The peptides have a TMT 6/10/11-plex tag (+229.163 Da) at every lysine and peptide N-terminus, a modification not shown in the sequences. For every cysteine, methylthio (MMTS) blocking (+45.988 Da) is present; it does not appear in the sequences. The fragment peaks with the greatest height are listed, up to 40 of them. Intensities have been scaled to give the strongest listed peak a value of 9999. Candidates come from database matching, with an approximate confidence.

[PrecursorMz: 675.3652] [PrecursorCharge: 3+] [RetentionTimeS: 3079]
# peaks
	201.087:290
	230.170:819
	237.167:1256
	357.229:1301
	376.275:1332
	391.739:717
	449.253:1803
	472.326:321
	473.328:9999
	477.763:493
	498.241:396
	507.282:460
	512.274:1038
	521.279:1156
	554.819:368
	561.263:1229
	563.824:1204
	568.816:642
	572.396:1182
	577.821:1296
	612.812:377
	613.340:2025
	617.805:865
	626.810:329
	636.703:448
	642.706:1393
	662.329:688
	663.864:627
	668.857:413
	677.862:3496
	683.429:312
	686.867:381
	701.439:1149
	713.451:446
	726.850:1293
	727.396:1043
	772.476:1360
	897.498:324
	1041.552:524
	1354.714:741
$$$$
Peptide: RLVDS(+79.97)DGSLAEVPK
Confidence in the match: secure
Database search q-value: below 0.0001
Protein match: Metalloreductase STEAP3 (Steap3, Q8CI59)
Position in protein: 13-26
Organism: Mus musculus
Fragment annotation: 473.328 -> y2, 677.862 -> b11-H3PO4^2, 613.340 -> b10-H3PO4^2, 449.253 -> b6-H3PO4^2, 642.706 -> precursor-H3PO4^3, 772.476 -> y5, 376.275 -> y1, 357.229 -> b4^2, 577.821 -> b9-H3PO4^2, 726.850 -> b11^2, 237.167 -> y2^2, 561.263 -> b8-H2O^2, 563.824 -> y9-H2O^2, 572.396 -> y3, 521.279 -> b8-H3PO4^2, 701.439 -> y4, 727.396 -> b12-H3PO4^2, 617.805 -> b9-H2O^2, 230.170 -> cleaved tag, 1354.714 -> b11-H3PO4, 391.739 -> b5-H3PO4^2, 662.329 -> b10^2, 1041.552 -> b8-H3PO4, 477.763 -> b7-H3PO4^2, 713.451 -> b4, 498.241 -> b6^2, 626.810 -> b9^2, 897.498 -> b6-H3PO4, 683.429 -> y4-H2O, 201.087 -> internal-AE

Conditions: The sample originates from Mus musculus. Experimental condition: strain: C57BL/6J; material: quadriceps muscle; extract: TiO2 phosphopeptide enrichment (acetyl-lysine flow-through); sex: female; mixed groups: young, aged, aged + Corylin, pooled reference. The enzyme used for digestion was trypsin. Measured on Orbitrap Fusion Lumos.